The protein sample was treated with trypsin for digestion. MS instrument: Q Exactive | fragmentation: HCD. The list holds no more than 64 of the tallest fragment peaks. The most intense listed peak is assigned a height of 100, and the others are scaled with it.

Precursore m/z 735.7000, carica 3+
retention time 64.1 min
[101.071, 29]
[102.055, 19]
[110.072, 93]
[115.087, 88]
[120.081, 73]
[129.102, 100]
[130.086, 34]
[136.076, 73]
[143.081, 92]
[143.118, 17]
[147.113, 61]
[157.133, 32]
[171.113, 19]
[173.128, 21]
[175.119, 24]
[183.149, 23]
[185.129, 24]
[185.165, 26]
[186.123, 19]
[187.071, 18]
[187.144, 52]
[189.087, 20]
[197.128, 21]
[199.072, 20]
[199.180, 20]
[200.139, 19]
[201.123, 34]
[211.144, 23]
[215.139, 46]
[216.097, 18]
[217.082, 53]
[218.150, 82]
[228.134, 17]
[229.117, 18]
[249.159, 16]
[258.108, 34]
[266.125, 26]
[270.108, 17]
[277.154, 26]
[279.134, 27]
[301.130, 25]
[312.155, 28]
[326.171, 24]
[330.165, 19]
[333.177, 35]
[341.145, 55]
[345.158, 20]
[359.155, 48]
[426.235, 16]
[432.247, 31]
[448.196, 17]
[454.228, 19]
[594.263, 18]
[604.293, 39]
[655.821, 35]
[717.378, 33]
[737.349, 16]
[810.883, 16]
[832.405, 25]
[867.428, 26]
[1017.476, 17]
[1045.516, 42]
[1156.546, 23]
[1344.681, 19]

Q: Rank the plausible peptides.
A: AADTILFYHQGGVDIGDVDAK
Reliability: very strong, 99%

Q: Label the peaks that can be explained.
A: y1 (147.113), y2 (218.150), y3 (333.177), y4 (432.247), y6 (604.293), y7 (717.378), y8 (832.405), y11 (1045.516), y13++ (655.821), y14++ (737.349), y15++ (810.883), y16++ (867.428), b2 (143.081), b3 (258.108), b4 (359.155), y1-H2O (129.102), y1-NH3 (130.086), y2-H2O (200.139), y2-NH3 (201.123), y12-NH3 (1156.546), b4-H2O (341.145), b5-H2O (454.228), a2 (115.087), int IG-CO (143.118), int IG (171.113), int AD (187.071), int TI-CO (187.144), int DT-CO (189.087), int TI-H2O (197.128), int DT-H2O (199.072), int TI (215.139), int DT (217.082), int DI (229.117), int HQ (266.125), int YH (301.130), int DTI-H2O (312.155), int DTI (330.165), int FYH (448.196), immonium Q (101.071), immonium H (110.072), immonium F (120.081), immonium Y (136.076)

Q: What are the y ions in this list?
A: y1, y2, y3, y4, y6, y7, y8, y11, y13, y14, y15 and y16.

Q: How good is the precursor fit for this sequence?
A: theoretical_mz=735.6989; error=+1.5 ppm.

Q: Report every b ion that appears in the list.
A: b2, b3 and b4.

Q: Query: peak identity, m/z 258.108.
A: The ion b3 accounts for m/z 258.108: the first 3 residues (AAD), charge 1+.